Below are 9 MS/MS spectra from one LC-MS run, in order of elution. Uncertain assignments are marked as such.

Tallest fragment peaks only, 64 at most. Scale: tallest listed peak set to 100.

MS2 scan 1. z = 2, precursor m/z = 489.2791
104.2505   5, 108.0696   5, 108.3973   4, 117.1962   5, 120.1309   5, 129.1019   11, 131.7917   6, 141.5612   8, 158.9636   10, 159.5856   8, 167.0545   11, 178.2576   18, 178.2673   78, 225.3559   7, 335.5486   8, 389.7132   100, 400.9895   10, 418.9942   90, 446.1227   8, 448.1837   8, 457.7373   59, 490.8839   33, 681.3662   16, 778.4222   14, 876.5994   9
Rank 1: KAPPSQPPR (strong, 90%)
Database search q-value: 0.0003; Protein: Contactin-1 (CNTN1, A0A096MQ08)
Marked peaks: 389.7132 [y7++], 681.3662 [y6+], 778.4222 [y7+]

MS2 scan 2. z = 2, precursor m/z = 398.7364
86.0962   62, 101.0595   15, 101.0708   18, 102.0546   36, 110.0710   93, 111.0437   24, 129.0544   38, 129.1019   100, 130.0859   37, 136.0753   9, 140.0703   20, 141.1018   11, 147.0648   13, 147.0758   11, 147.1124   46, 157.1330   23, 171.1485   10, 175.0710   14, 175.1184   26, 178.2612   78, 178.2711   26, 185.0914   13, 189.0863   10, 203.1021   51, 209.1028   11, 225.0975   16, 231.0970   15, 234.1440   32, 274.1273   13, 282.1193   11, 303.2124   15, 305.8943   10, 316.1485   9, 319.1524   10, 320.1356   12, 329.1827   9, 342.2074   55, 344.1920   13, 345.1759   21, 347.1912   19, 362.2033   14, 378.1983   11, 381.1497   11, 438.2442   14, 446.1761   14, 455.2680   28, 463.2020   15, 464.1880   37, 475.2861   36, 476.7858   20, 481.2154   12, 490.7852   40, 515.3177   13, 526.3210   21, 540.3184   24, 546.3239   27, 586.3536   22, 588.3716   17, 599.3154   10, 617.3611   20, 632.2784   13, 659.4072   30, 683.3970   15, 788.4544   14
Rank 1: HAIEKAK (weak, 55%)
Marked peaks: 86.0962 [imm L/I], 102.0546 [imm E], 110.0710 [imm H], 129.1019 [y1-H2O+], 130.0859 [y1-NH3+], 147.1124 [y1+], 209.1028 [b2+], 329.1827 [EKA internal], 475.2861 [y4+], 588.3716 [y5+], 659.4072 [y6+]

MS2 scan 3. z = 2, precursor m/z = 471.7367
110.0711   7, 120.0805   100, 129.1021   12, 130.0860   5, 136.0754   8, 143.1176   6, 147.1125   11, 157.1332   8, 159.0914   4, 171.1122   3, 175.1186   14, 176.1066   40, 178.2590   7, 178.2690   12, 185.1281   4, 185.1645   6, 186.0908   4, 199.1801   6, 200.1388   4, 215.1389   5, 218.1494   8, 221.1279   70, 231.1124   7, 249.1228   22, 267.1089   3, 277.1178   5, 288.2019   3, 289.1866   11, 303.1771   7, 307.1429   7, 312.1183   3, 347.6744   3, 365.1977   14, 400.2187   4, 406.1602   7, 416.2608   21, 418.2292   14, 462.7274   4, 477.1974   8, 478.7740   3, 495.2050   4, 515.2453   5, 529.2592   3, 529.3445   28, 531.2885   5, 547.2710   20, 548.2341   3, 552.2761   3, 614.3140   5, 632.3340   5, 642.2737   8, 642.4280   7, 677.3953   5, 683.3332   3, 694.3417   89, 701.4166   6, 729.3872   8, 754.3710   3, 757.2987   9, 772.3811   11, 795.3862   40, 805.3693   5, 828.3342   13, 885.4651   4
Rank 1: FTDYQLR (weak, 40%)
Marked peaks: 120.0805 [imm F], 136.0754 [imm Y], 175.1186 [y1+], 221.1279 [a2+], 231.1124 [b2-H2O+], 249.1228 [b2+], 288.2019 [y2+], 347.6744 [y5++], 416.2608 [y3+], 462.7274 [precursor-H2O++], 694.3417 [y5+], 795.3862 [y6+]
Likely interfering peptide: LADFGMC(cam)K, 2+, precursor 471.21. Ions: 147.1125 [y1+], 185.1281 [b2+], 307.1429 [y2+], 495.2050 [y4+], 642.2737 [y5+], 757.2987 [y6+], 828.3342 [y7+]

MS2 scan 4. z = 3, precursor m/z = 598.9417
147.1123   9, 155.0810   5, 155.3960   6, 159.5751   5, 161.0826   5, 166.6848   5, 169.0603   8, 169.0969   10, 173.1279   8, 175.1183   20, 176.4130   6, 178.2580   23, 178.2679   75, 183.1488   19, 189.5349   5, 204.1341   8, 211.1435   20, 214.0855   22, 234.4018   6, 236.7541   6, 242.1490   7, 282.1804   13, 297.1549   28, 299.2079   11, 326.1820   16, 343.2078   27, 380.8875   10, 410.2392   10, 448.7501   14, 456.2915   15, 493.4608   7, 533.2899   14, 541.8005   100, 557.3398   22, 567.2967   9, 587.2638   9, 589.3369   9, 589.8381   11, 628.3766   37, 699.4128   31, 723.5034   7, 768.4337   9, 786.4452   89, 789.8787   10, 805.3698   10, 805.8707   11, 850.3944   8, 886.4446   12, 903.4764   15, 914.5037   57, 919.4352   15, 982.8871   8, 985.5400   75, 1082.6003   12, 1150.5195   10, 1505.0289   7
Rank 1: GQTC(cam)VVHYTGMLEDGK (moderate, 70%)
Marked peaks: 147.1123 [y1+], 169.0603 [b2-NH3+], 204.1341 [y2+], 805.3698 [y14++], 805.8707 [y14++ iso1], 850.3944 [y8+], 1150.5195 [y10+]

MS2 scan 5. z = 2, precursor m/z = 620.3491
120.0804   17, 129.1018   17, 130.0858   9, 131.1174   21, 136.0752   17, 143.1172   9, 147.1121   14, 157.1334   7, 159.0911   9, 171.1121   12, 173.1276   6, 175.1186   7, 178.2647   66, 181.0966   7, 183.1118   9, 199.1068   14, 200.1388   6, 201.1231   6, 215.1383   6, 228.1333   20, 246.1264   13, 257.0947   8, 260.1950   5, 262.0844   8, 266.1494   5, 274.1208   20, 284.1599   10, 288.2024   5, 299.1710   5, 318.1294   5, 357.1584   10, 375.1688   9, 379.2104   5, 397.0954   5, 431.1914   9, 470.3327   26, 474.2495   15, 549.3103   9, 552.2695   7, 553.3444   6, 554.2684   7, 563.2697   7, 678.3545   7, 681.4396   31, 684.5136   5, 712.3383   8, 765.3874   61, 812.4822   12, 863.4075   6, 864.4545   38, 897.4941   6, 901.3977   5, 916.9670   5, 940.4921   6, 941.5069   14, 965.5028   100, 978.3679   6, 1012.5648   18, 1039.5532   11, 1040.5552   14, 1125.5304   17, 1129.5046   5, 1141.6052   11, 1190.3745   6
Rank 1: INAENEVPILK (strong, 90%)
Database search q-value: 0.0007; Protein: Centrosomal protein 170B (CEP170B, A0A096NK34)
Marked peaks: 129.1018 [y1-H2O+], 130.0858 [y1-NH3+], 147.1121 [y1+], 200.1388 [a2+], 228.1333 [b2+], 260.1950 [y2+], 299.1710 [b3+], 470.3327 [y4+], 812.4822 [y7+], 1012.5648 [y9+]

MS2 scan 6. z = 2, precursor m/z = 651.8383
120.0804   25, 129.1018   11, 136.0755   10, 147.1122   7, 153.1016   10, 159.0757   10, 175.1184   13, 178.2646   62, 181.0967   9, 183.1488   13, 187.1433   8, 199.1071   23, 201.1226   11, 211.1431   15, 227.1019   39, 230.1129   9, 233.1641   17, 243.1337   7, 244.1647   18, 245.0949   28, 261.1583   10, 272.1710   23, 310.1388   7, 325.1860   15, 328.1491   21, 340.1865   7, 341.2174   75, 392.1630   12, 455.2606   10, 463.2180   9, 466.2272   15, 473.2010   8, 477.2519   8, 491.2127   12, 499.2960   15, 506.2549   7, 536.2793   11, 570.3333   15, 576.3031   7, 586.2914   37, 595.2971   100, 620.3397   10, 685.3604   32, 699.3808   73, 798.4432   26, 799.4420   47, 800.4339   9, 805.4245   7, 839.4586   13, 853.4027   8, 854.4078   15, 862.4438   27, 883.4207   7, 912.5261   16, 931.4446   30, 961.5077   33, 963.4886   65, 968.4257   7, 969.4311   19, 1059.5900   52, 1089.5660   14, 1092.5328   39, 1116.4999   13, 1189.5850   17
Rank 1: IPETYPFNPPK (very strong, 99%)
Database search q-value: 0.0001; Protein: Ubiquitin-conjugating enzyme E2 K (UBE2K, A0A096N3L7)
Marked peaks: 120.0804 [imm F], 129.1018 [y1-H2O+], 136.0755 [imm Y], 147.1122 [y1+], 183.1488 [a2+], 211.1431 [b2+], 244.1647 [y2+], 310.1388 [PET-H2O internal], 328.1491 [PET internal], 340.1865 [b3+], 341.2174 [y3+], 455.2606 [y4+], 491.2127 [PETY internal], 586.2914 [b5-H2O+], 595.2971 [y10++], 699.3808 [y6+], 862.4438 [y7+], 963.4886 [y8+], 1092.5328 [y9+], 1189.5850 [y10+]
Likely interfering peptide: ITQYLDAGGIPR, 2+, precursor 652.35. Ions: 175.1184 [y1+], 272.1710 [y2+], 499.2960 [y5+], 570.3333 [y6+], 685.3604 [y7+], 798.4432 [y8+], 961.5077 [y9+], 1089.5660 [y10+]

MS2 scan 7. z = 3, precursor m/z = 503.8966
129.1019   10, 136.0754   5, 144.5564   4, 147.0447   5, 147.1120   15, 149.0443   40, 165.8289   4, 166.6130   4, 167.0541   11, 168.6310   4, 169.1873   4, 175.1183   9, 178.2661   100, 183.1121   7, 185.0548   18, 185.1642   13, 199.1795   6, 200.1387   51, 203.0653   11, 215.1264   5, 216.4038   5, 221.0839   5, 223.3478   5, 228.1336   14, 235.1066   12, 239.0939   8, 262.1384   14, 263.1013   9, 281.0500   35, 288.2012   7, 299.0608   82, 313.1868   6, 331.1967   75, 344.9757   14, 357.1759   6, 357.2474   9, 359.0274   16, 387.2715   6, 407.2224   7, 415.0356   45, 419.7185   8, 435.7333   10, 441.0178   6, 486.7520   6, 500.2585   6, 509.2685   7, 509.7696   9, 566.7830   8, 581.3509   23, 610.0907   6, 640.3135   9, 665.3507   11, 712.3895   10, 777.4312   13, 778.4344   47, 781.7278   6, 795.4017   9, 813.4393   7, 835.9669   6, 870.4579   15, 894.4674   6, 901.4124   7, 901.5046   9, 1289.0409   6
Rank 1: DDFDFGTMGHVIR (strong, 90%)
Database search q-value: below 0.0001; Protein: NAD(P) transhydrogenase, mitochondrial (NNT, A0A096MVZ3)
Marked peaks: 175.1183 [y1+], 203.0653 [a2+], 288.2012 [y2+], 387.2715 [y3+], 407.2224 [y7++], 435.7333 [y8++], 500.2585 [y9-H2O++], 509.2685 [y9++], 509.7696 [y9++ iso1], 566.7830 [y10++], 581.3509 [y5+], 640.3135 [y11++], 712.3895 [y6+], 813.4393 [y7+], 870.4579 [y8+]

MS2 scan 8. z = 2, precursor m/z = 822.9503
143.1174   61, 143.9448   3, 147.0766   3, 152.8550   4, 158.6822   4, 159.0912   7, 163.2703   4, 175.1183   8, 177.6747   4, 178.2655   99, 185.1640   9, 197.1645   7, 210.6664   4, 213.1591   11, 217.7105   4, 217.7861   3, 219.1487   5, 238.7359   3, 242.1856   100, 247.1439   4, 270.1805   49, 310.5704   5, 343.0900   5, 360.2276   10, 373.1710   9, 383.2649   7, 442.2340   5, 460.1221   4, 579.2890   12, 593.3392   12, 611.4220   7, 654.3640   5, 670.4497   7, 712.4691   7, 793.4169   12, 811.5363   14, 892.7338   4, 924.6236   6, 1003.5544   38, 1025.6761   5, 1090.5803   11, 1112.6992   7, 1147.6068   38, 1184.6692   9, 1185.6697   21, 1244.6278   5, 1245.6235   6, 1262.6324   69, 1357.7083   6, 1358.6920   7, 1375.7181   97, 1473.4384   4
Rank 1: unassigned
Several fragments fit a peptide of similar m/z: WDDDSTIVTPIILR, 2+, precursor 822.43. Ions: 175.1183 [y1+], 611.4220 [y5+], 712.4691 [y6+], 811.5363 [y7+], 924.6236 [y8+], 1025.6761 [y9+], 1112.6992 [y10+]

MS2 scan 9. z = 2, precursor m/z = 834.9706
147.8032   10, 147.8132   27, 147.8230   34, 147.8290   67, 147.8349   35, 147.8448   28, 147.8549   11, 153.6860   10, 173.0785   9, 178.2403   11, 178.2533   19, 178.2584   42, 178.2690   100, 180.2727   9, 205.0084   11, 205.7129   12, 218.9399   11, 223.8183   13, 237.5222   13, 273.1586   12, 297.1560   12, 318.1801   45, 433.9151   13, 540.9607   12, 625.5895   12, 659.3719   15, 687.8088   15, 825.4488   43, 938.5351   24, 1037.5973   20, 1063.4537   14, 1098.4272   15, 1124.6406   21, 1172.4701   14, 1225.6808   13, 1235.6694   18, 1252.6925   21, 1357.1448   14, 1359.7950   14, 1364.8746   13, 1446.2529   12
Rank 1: GIFVQSVLPYFVATK (strong, 90%)
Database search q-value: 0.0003; Protein: Very-long-chain 3-oxoacyl-CoA reductase (HSD17B12, A0A096N4Y8)
Marked peaks: 318.1801 [b3+], 825.4488 [y7+], 938.5351 [y8+], 1037.5973 [y9+], 1124.6406 [y10+], 1235.6694 [y11-NH3+], 1252.6925 [y11+]

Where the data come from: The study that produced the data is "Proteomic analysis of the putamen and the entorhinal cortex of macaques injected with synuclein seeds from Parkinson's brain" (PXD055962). Baboons were injected in the striatum with small or large alpha-synuclein proteopathic seeds purified from Parkinson's disease brains to study prion-like spreading in primates. Proteomics of the putamen (local) and entorhinal cortex (distant) was performed to assess temporal and spatial responses to seed injection. Peptides were produced with trypsin as the protease. Instrument used: Orbitrap Fusion Lumos. Fragmentation used: HCD.